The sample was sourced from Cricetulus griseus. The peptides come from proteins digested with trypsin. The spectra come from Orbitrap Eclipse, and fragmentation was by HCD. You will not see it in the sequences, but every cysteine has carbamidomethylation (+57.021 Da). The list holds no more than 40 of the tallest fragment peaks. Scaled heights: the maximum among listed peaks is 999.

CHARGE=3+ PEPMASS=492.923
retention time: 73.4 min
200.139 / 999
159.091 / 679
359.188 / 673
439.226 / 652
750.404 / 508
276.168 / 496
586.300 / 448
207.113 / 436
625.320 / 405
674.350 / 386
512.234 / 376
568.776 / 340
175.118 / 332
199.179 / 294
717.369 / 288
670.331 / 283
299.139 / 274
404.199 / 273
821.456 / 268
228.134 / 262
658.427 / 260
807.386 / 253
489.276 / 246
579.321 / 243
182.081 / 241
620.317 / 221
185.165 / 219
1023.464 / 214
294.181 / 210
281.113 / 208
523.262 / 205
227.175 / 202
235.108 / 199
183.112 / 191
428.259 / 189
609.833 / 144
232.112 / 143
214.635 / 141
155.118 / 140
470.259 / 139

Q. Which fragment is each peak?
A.
175.118: y1
523.262: y4
670.331: y5
807.386: y6
404.199: y6++
1023.464: y8
512.234: y8++
568.776: y9++
625.320: y10++
228.134: b2
200.139: a2

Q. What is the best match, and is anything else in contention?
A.
* NILLTDHFQYGR, 0.99